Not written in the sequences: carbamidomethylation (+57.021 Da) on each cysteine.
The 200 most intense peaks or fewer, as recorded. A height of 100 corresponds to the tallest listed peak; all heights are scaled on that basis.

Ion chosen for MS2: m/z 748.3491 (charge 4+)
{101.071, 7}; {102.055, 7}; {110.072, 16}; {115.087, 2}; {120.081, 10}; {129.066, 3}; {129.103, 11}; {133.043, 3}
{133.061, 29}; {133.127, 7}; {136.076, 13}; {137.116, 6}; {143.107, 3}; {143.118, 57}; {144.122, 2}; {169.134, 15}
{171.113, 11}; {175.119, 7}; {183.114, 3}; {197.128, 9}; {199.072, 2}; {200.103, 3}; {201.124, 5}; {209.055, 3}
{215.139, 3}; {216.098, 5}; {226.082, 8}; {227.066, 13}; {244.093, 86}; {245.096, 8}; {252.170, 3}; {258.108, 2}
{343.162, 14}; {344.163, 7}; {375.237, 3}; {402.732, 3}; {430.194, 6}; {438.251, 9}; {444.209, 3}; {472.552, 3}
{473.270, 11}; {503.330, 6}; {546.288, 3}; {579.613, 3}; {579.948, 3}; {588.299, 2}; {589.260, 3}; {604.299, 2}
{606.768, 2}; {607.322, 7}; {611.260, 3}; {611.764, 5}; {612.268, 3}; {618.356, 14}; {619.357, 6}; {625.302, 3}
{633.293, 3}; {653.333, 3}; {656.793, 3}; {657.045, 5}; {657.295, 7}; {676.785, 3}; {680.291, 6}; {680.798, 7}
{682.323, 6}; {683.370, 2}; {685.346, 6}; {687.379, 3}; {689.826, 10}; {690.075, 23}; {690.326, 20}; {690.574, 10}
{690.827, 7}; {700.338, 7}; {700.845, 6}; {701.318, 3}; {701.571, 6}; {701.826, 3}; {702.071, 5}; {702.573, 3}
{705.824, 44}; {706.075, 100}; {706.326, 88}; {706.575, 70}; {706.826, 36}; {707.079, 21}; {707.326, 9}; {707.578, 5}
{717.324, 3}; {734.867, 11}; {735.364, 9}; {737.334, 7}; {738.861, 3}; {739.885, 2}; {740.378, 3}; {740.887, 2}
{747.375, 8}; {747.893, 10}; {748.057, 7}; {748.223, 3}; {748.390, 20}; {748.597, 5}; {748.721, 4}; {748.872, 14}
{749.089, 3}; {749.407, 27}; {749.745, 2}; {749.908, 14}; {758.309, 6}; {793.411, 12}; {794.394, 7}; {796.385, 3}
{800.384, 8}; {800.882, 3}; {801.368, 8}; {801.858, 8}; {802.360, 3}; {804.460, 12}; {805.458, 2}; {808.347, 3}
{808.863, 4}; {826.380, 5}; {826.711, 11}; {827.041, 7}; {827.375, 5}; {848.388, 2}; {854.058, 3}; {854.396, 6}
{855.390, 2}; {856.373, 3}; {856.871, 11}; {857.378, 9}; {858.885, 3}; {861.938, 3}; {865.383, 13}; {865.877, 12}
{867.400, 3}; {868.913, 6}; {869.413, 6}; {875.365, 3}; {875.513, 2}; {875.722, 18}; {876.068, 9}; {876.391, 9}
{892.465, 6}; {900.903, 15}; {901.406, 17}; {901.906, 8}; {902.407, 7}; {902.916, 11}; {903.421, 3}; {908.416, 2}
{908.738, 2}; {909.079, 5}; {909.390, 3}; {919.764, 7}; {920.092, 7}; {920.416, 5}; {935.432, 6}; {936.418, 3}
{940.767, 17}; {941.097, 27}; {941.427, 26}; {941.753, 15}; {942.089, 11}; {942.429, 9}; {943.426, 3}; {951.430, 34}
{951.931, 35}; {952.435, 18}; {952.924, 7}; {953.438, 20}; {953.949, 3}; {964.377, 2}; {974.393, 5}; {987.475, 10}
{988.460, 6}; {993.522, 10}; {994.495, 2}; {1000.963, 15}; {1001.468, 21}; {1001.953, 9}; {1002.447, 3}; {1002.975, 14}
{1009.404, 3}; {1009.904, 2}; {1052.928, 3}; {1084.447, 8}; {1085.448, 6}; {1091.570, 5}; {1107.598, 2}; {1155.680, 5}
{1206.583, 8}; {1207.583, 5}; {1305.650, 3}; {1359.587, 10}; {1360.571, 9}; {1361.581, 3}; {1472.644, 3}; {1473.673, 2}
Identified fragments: y1 (175.119) | y3 (375.237) | y4 (503.330) | y4^2+ (252.170) | y5 (618.356) | y7 (804.460) | y7^2+ (402.732) | y8^2+ (438.251) | y10 (1091.570) | y10^2+ (546.288) | y11 (1206.583) | y12 (1305.650) | y12^2+ (653.333) | y13^2+ (734.867) | y14^2+ (800.384) | y15^2+ (868.913) | y15^3+ (579.613) | y22^3+ (826.380) | y24^3+ (908.416) | y25^3+ (940.767) | y25^4+ (705.824) | b2 (171.113) | a2 (143.118) | Imm-E (102.055) | Imm-H (110.072) | Imm-C(cam) (133.043) | Imm-Y (136.076) | a2 13C (144.122) | y15^3+ 13C (579.948) | y5 13C (619.357) | y25^4+ 13C (706.075) | y25^4+ 13C2 (706.326) | y25^4+ 13C3 (706.575) | y13^2+ 13C (735.364) | y14^2+ 13C (800.882) | y7 13C (805.458) | y22^3+ 13C (826.711) | y22^3+ 13C2 (827.041) | y22^3+ 13C3 (827.375) | y15^2+ 13C (869.413) | y25^3+ 13C (941.097) | y25^3+ 13C2 (941.427) | y11 13C (1207.583)
What it could be: {"GIPVM(ox)GHSEGICHMYVDSEASVDKVTR": 0.95}
Molecular formula: C125H200N36O43S3 | Error: -2.0 ppm | Share of listed intensity explained: 34% | Cleavages seen: 15 of 26 | Protein match: Delta-1-pyrroline-5-carboxylate synthase (ALDH18A1, P54886)

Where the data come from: Species of origin: Homo sapiens. Conditions of this sample: extract: whole proteome; method: triplex SILAC (light/medium/heavy), basic reversed-phase fractionation, Q Exactive; silac mix: light DMSO, medium lenalidomide 1 uM, heavy lenalidomide 10 uM; fraction: 07. The proteins had been digested by trypsin. Fragmentation by HCD.